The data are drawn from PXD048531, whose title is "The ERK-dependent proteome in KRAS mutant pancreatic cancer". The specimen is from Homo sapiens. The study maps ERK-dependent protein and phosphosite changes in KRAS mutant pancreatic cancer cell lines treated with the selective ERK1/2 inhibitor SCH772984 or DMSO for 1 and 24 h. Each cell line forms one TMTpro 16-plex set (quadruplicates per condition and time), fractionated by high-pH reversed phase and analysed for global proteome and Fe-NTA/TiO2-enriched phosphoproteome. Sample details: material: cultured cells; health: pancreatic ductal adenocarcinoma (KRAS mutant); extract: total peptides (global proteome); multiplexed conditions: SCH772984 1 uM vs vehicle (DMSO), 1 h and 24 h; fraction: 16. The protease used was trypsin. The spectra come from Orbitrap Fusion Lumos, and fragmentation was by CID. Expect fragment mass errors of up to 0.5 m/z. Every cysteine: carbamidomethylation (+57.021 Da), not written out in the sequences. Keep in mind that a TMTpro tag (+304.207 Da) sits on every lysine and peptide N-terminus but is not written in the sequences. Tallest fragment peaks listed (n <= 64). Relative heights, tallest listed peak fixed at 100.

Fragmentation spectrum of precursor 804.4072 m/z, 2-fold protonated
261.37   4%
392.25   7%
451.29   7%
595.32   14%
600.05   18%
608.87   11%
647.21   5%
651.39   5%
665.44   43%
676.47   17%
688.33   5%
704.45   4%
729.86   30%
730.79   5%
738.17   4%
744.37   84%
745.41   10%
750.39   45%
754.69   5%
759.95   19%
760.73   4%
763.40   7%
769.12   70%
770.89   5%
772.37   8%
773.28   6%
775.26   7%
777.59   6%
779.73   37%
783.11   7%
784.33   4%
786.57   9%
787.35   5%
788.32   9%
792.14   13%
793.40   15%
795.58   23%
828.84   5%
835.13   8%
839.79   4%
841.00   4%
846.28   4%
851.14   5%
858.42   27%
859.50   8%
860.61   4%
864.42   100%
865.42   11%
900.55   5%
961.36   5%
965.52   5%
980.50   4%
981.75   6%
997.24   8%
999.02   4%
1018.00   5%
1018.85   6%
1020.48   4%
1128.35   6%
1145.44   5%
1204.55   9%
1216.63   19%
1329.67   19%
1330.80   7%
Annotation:
  392.25 y3 +IEM
  647.21 y6 +PSA
  744.37 y7 +P
  858.42 y8 +N
  1204.55 y11 +CSV
  651.39 b3 +VCS
  750.39 b4 +V
  864.42 b5 +N
  961.36 b6 +P
  1145.44 b8 +PS
  1216.63 b9 +A
  1329.67 b10 +I
  795.58 precursor-18(2+)
  745.41 y7 isotope
  859.50 y8 isotope
  865.42 b5 isotope
  1330.80 b10 isotope
Assignment: VCSVNPPSAIEM
Probability: 0.99
Bonds covered: 8 of 11
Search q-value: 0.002
Protein match: Protein ITPRID2 (ITPRID2, P28290)
Location: 900-911
Precursor neutral mass: 1606.800 Da
Residues whose order the peaks leave open: C2-S3, P7-S8, E11-M12